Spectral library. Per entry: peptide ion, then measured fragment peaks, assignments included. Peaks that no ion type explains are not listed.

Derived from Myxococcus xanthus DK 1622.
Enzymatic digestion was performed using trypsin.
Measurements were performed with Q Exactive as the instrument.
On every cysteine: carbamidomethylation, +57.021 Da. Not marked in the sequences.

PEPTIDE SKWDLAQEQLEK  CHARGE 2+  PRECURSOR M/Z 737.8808
102.056|0.03 imm(E)
129.102|1.00 y1-H2O
130.087|0.06 y1-NH3
147.113|0.11 y1
159.091|0.10 imm(W)
198.124|0.08 b2-H2O
199.108|0.04 b2-NH3
216.134|0.41 b2
258.109|0.03 int QE
258.145|0.06 y2-H2O
276.155|0.06 y2
302.112|0.05 int WD
384.203|0.05 b3-H2O
389.240|0.05 y3
402.213|0.13 b3
415.197|0.03 int WDL
500.274|0.02 y4-NH3
630.321|0.15 b5
646.341|0.08 y5
694.362|0.02 y11²⁺
694.866|0.03 y11²⁺ iso1
701.359|0.04 b6
728.875|0.02 p-H2O²⁺
729.365|0.02 p-NH3²⁺
757.371|0.04 y6-NH3
774.399|0.08 y6
829.419|0.04 b7
845.435|0.24 y7
958.522|0.13 y8
1073.546|0.24 y9
1086.517|0.03 b9
1259.627|0.36 y10
ID confidence: 0.99

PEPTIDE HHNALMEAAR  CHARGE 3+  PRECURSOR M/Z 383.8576
84.045|0.13 imm(E-H2O)
86.097|1.00 imm(L/I)
87.056|0.05 imm(N)
102.056|0.14 imm(E)
104.053|0.38 imm(M)
110.072|0.30 imm(H)
112.087|0.09 imm(R-NH3)
158.093|0.12 y1-NH3
175.119|0.62 y1
195.088|0.17 b3²⁺
229.130|0.08 y2-NH3
230.606|0.21 b4²⁺
246.156|0.17 y2
261.090|0.07 int ME
275.125|0.18 b2
300.166|0.04 y3-NH3
317.193|0.25 y3
323.145|0.06 int HNA
332.127|0.05 int MEA
371.158|0.18 b3-H2O
389.167|0.11 b3
428.224|0.06 y4-H2O
442.195|0.04 b4-H2O
446.235|0.41 y4
460.205|0.39 b4
573.290|0.13 b5
577.276|0.44 y5
690.360|0.04 y6
ID confidence: 0.99